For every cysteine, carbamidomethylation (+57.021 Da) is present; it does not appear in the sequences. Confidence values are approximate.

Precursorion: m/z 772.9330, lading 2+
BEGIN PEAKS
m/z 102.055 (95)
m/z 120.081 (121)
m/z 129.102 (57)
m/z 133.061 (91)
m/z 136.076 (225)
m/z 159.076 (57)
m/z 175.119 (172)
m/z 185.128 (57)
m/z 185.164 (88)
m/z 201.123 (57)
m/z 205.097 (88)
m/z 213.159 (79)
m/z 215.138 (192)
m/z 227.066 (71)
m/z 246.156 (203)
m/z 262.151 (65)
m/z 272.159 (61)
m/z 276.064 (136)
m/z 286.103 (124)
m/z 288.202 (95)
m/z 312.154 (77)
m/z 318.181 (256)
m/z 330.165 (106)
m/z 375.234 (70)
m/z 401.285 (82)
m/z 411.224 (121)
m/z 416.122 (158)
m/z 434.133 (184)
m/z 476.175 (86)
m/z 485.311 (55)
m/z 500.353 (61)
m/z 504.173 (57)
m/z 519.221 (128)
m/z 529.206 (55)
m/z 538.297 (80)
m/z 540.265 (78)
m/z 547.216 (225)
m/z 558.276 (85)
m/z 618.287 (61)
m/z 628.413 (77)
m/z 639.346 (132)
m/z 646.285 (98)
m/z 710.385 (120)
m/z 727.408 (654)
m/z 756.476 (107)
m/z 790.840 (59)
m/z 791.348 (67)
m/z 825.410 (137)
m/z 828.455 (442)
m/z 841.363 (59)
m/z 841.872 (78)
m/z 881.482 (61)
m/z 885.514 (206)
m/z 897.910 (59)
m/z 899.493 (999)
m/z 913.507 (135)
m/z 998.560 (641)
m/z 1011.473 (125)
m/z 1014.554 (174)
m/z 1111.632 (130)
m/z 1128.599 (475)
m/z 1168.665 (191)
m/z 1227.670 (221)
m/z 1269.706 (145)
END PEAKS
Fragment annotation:
175.119,y1 +R
288.202,y2 +L
401.285,y3 +I
500.353,y4 +V
628.413,y5 +Q
756.476,y6 +Q
885.514,y7 +E
1014.554,y8 +E
1128.599,y9 +N
1227.670,y10 +V
205.097,b2 +FG
318.181,b3 +I
102.055,E immonium
120.081,F immonium
Proposed peptide: FGIVNEEQQVILR [strong, 90%]
Explained intensity: 23%
Measured neutral mass: 1543.851 Da
Order not fixed by the main ion series: F1-G2
Apparently also in the isolation window: DCTGLVATPGLVDAR (2+), giving y2 246.156, b2 276.064, b4 434.133, b5 547.216, b6 646.285, y7 727.408, y8 828.455, y9 899.493, y10 998.560, y12 1168.665, y13 1269.706

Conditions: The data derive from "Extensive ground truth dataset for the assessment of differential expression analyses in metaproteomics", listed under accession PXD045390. For digestion, trypsin was used. The peptide ions were fragmented by HCD; the mass spectrometer was Orbitrap Exploris 480.